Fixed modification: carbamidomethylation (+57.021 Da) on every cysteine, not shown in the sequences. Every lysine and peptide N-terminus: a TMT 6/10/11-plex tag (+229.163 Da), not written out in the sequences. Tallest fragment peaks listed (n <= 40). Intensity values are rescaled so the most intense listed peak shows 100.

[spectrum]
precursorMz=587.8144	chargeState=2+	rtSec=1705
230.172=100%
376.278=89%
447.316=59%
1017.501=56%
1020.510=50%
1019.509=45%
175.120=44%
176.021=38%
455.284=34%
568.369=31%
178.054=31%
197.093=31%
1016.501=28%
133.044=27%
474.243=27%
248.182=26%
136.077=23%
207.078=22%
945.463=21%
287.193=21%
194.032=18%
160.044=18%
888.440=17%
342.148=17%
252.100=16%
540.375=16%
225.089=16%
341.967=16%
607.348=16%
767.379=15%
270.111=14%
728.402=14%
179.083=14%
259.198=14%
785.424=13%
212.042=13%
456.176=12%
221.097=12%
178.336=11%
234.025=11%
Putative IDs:
- GPALCGSQR, 0.99
Modified residues: only the fixed ones
Calculated mass: 1173.6127 Da
Explained intensity: 30%
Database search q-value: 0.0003
Order not fixed by the main ion series: P2-A3, S7-Q8
Fragment assignments:
- y1, 175.120
- y8, 888.440
- b1, 287.193
- b3, 455.284
- b4, 568.369
- b5, 728.402
- b6, 785.424
- a1, 259.198
- a4, 540.375
- C(cam) immonium, 133.044
- whole tag, 230.172

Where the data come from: Species listed for the study: Homo sapiens and Rattus norvegicus. Proteins were cut into peptides with trypsin. MS instrument: Orbitrap Fusion Lumos | fragmentation: HCD.